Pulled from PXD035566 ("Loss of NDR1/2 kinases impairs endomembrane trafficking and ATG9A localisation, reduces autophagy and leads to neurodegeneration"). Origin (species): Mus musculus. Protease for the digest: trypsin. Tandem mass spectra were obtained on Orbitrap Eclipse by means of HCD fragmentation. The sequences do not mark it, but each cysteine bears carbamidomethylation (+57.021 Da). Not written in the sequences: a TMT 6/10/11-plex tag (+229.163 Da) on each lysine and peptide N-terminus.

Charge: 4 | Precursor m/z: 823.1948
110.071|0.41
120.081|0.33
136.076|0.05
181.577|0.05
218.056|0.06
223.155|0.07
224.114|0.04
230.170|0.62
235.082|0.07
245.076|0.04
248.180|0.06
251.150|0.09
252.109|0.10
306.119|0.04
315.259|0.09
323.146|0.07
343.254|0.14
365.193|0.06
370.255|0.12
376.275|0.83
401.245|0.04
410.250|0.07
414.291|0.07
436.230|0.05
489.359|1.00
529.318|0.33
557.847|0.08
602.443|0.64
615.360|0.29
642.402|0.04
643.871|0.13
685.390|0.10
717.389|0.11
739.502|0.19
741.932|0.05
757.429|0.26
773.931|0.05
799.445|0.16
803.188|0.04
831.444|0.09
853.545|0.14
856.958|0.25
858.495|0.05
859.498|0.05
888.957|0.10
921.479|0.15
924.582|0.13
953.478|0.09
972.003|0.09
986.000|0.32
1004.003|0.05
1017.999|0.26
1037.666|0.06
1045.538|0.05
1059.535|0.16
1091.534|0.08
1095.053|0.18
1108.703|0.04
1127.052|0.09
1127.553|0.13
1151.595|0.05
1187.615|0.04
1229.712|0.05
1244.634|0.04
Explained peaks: 376.28: y1 +K | 489.36: y2 +I | 602.44: y3 +L | 739.50: y4 +H | 370.26: y4++ | 853.55: y5 +N | 924.58: y6 +A | 1037.67: y7 +L | 1108.70: y8 +A | 343.25: b1 +L | 414.29: b2 +A | 529.32: b3 +D | 642.40: b4 +I | 757.43: b5 +D | 557.85: b6++ +K | 1229.71: b7 +D | 615.36: b7++ | 643.87: b8++ +G | 717.39: b9++ +M(ox) | 773.93: b10++ +L | 831.44: b11++ +D | 888.96: b12++ +D | 953.48: b13++ +E | 1018.00: b14++ +E | 1091.53: b15++ +F | 1127.05: b16++ +A | 315.26: a1 | 223.16: internal-HL-CO | 224.11: internal-NH-CO | 245.08: internal-DE | 251.15: internal-HL | 252.11: internal-NH | 323.15: internal-ANH | 365.19: internal-NHL | 436.23: internal-LANH | 110.07: imm. H | 120.08: imm. F | 230.17: whole tag | 1127.55: b16++ M+1
Putative peptide: LADIDKDGM(ox)LDDEEFALANHLIK 0.99
Modifications: oxidation on M9
Chemical formula: C137[13C]12H240N31[15N]3O46S
Bond coverage: 22 of 22
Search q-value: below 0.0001
Precursor neutral mass: 3288.750 Da